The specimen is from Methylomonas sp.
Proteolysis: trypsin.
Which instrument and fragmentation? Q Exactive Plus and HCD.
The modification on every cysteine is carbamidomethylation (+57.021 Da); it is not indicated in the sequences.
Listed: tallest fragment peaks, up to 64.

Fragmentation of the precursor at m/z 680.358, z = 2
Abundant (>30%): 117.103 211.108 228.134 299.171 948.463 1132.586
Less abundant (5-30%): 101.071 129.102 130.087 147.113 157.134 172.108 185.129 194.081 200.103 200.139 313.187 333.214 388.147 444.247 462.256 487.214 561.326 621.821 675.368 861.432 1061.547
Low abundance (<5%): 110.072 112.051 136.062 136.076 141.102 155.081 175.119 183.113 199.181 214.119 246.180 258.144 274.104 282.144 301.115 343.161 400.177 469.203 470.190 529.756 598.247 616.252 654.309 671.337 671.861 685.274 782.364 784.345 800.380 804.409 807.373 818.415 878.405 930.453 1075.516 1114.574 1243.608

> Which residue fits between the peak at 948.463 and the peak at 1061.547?
Taking the difference yields 113.084, in agreement with leucine or isoleucine (L/I), residue mass 113.084.

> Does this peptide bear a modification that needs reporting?
No modification to report.

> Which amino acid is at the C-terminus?
K = lysine.

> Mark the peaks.
101.071 → imm. Q
129.102 → y1-H2O
130.087 → y1-NH3
147.113 → y1
157.134 → internal AL-CO
172.108 → internal QA-CO
185.129 → internal AL
200.103 → internal QA
200.139 → a2
211.108 → b2-NH3
214.119 → internal NV
228.134 → b2
246.180 → y2
258.144 → internal LSG
274.104 → internal SGE
282.144 → b3-NH3
299.171 → b3
301.115 → internal GEN
313.187 → internal QAL
333.214 → y3
343.161 → internal ENV
388.147 → internal SGEN
444.247 → y4-H2O
462.256 → y4
561.326 → y5
621.821 → y12-H2O++
675.368 → y6
782.364 → b8-NH3
804.409 → y7
861.432 → y8
930.453 → y9-H2O
948.463 → y9
1061.547 → y10
1114.574 → y11-H2O
1132.586 → y11
1243.608 → y12-NH3

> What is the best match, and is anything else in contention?
VQALSGENVESVK - high, 99%

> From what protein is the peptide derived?
Uncharacterized protein (A1507_16020, A0A177N9X5, Methylomonas koyamae), residues 619 to 631 (not unique: other genes encoding it, 1).

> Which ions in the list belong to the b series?
b2 and b3.

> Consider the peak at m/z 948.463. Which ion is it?
The peak at m/z 948.463 is assigned to y9, which represents the last 9 residues (SGENVESVK), charge 1+.

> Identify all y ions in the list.
y1, y2, y3, y4, y5, y6, y7, y8, y9, y10 and y11.